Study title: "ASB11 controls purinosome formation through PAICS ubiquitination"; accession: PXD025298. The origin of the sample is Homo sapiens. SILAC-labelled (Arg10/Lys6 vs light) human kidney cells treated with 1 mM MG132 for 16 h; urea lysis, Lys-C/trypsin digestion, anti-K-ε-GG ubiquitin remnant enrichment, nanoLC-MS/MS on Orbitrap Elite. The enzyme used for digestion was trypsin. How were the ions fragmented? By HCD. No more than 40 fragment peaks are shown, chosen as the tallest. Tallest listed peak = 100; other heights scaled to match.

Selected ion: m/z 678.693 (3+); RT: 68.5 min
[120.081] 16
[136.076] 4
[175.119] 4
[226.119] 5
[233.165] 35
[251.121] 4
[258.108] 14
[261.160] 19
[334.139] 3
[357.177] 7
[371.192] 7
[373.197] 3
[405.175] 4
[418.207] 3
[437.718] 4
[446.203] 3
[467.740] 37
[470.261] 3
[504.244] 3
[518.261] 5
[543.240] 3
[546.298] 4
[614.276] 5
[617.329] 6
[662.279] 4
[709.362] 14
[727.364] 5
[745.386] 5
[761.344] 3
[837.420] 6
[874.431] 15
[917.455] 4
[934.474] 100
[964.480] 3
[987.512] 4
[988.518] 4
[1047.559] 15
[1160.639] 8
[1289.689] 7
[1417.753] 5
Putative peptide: LFADAVQELLPQYK[+114.0429]ER [very high]
PTMs: a diglycine remnant of ubiquitin on K14
Chemical formula: C92H144N24O28
Monoisotopic mass: 2033.0582 Da
Intensity explained: 89%
Cleavages seen: 11 of 15
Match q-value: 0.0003
Protein match: DNA replication licensing factor MCM7 (MCM7, P33993)
Position in protein: 76-91
Neutral mass: 2033.057 Da
Assigned peaks:
* 120.081 = immonium F
* 136.076 = immonium Y
* 175.119 = y1
* 226.119 = PQ internal
* 233.165 = a2
* 258.108 = QE internal
* 261.160 = b2
* 334.139 = FAD internal
* 357.177 = VQE internal
* 371.192 = QEL internal
* 405.175 = FADA internal
* 467.740 = y6²⁺
* 470.261 = VQEL internal
* 518.261 = b5
* 546.298 = y3
* 617.329 = b6
* 709.362 = y4
* 745.386 = b7
* 837.420 = y5
* 874.431 = b8
* 917.455 = y6-NH3
* 934.474 = y6
* 987.512 = b9
* 988.518 = b9 isotope
* 1047.559 = y7
* 1160.639 = y8
* 1289.689 = y9
* 1417.753 = y10